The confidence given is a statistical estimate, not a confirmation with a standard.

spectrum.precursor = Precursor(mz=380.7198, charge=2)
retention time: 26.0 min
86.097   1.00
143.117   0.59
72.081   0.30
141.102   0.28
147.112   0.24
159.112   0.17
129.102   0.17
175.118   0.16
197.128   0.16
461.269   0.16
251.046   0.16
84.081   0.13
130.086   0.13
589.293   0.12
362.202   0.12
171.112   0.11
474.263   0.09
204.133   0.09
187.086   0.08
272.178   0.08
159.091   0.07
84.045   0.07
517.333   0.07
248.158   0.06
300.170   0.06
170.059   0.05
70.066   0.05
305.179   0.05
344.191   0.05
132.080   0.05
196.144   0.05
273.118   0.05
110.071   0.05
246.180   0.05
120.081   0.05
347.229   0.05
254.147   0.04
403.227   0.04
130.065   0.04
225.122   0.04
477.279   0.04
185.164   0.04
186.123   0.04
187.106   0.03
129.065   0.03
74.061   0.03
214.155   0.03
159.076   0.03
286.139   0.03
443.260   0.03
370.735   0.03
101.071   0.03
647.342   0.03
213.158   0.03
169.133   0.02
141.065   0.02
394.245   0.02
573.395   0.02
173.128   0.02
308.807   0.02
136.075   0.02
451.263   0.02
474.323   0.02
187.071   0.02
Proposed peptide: LWVGTGK, secure, 99%
Calculated mass: 759.4279 Da
Bond coverage: 6 of 6
Protein match: Thiazole synthase (thiG, A0A0K2GH65)
Protein positions: 17-23
Annotation:
  86.097 immonium L/I
  72.081 immonium V
  147.112 y1
  129.102 y1-H2O
  461.269 y5
  84.081 immonium K-NH3
  130.086 y1-NH3
  362.202 y4
  204.133 y2
  272.178 a2
  159.091 immonium W
  300.170 b2
  305.179 y3
  344.191 y4-H2O
  186.123 y2-H2O
  187.106 y2-NH3
  74.061 immonium T
  159.076 int(GT)
  443.260 y5-H2O
  647.342 y6
  141.065 int(GT-H2O)

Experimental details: Source species: Nitrospira moscoviensis. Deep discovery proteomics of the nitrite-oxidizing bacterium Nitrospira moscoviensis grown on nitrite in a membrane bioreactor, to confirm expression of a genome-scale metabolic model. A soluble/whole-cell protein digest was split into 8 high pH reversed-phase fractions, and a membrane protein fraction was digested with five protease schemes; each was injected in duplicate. Sample details: run type: fraction series; strain: M-1; genome: NZ_CP011801.1; material: cells; medium: NOB mineral salts medium with nitrite; setting: membrane bioreactor, steady state; extract: soluble protein fraction, high pH reversed-phase fractionated; fraction: high pH fraction 8. The protease used was trypsin. For these measurements the instrument was Q Exactive.